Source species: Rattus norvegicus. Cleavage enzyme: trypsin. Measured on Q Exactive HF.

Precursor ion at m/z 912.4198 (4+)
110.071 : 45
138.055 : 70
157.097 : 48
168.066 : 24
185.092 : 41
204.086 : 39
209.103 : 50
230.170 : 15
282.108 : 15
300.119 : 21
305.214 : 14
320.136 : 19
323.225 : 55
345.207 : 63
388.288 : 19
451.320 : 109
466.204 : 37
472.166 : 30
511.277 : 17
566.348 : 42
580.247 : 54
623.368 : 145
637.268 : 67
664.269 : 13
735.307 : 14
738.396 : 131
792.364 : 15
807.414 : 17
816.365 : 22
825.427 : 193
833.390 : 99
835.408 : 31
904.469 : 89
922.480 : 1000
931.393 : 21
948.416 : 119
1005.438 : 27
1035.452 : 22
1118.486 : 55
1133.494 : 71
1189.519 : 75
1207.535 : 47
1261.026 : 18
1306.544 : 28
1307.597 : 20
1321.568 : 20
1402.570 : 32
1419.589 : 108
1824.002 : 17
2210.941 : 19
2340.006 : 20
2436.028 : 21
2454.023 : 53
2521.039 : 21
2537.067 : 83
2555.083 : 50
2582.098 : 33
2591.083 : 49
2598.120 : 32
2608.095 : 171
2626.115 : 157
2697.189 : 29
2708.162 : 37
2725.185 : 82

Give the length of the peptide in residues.
It has 34 residues.

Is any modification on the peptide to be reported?
Yes. Reportable: a TMTpro tag on K34.

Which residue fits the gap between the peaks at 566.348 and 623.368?
Gap 57.020: glycine (G), residue mass 57.021.

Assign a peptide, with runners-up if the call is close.
HAEQNGPVDGQGDNPGTQAAEHGADTAVPSDGDK[TMTpro]
P(correct): 99%

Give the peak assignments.
110.071: immonium H, 157.097: int(PS-CO), 185.092: int(PS), 209.103: b(2), 282.108: int(PSD-H2O), 300.119: int(PSD), 305.214: tag ion, 320.136: b(3)-H2O, 451.320: y(1), 466.204: b(4), 472.166: int(PSDGD), 511.277: y(7)(2+), 566.348: y(2), 580.247: b(5), 623.368: y(3), 637.268: b(6), 738.396: y(4), 807.414: y(5)-H2O, 816.365: b(8)-NH3, 825.427: y(5), 833.390: b(8), 904.469: y(6)-H2O, 922.480: y(6), 931.393: b(9)-NH3, 948.416: b(9), 1005.438: b(10), 1133.494: b(11), 1402.570: b(14)-NH3, 1419.589: b(14), 2210.941: b(22), 2436.028: b(25)-H2O, 2454.023: b(25), 2537.067: b(26)-H2O, 2555.083: b(26), 2598.120: a(27), 2608.095: b(27)-H2O, 2626.115: b(27), 2697.189: a(28), 2708.162: b(28)-NH3, 2725.185: b(28)

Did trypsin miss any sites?
No missed cleavages.

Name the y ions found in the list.
y1, y2, y3, y4, y5, y6 and y7.

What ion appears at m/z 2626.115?
Ion: b(27). m/z: 2626.115. Corresponds to the first 27 residues (HAEQNGPVDGQGDNPGTQAAEHGADTA), charge 1+.